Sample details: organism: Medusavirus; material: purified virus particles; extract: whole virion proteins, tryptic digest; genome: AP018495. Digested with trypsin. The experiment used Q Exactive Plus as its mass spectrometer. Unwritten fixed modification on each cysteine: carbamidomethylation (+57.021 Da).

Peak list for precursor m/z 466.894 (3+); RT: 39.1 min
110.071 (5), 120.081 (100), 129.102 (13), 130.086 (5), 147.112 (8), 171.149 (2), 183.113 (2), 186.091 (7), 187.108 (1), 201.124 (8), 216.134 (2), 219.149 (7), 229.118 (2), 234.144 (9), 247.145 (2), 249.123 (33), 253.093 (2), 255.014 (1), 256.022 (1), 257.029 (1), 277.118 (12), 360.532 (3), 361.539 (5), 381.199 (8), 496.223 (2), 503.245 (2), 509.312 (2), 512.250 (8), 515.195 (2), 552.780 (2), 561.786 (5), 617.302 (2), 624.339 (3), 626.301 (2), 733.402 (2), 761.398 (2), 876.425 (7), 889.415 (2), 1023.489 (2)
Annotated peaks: 147.112 [y1], 234.144 [y2], 509.312 [y4], 624.339 [y5], 761.398 [y6], 381.199 [y6²⁺], 876.425 [y7], 1023.489 [y8], 512.250 [y8²⁺], 561.786 [y9²⁺], 626.301 [y10²⁺], 277.118 [b2], 129.102 [y1-H2O], 130.086 [y1-NH3], 216.134 [y2-H2O], 503.245 [y8-H2O²⁺], 552.780 [y9-H2O²⁺], 617.302 [y10-H2O²⁺], 249.123 [a2], 201.124 [int EV-CO], 219.149 [int VF-CO], 229.118 [int EV], 247.145 [int VF], 253.093 [int DH], 110.071 [imm(H)], 120.081 [imm(F)]
Likeliest peptide: FEVFDHDKFSK
Chance of being right: 99%
Not ruled out: none
Monoisotopic mass: 1397.6616 Da; Bonds covered: 9 of 10; Stretches of unproven order: K8-F9